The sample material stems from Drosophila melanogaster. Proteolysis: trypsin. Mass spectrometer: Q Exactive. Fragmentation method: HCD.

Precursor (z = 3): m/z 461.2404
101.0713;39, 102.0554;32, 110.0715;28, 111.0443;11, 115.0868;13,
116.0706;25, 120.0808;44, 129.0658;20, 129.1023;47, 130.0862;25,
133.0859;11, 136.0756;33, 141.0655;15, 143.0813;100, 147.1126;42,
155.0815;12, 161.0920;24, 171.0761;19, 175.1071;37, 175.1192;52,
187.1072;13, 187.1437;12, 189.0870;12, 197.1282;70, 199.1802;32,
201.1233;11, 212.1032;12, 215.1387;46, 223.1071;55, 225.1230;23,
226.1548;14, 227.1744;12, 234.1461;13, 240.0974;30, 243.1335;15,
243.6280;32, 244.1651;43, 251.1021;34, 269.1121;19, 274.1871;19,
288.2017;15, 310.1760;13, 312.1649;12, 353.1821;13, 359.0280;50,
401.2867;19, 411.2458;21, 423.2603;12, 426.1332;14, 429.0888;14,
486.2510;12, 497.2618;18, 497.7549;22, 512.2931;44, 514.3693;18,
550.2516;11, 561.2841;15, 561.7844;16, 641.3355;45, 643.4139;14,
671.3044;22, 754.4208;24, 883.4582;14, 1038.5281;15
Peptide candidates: {"ELQQELETHVR": "very high"}
Molecular formula: C58H96N18O21; Share of listed intensity explained: 31%; Cleavages seen: 8 of 10; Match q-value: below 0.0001; Order not shown by the fragments: E1-L2
Peak labels:
ion	m/z
y1	175.1192
y2	274.1871
y3	411.2458
y4	512.2931
y5	641.3355
y6	754.4208
y7	883.4582
b2	243.1335
y5-18^2	312.1649
y8-18^2	497.2618
y8-17^2	497.7549
y9-18^2	561.2841
y9-17^2	561.7844
b2-18	225.1230
b3-18	353.1821
a1	102.0554
a2	215.1387
imm Q	101.0713
imm H	110.0715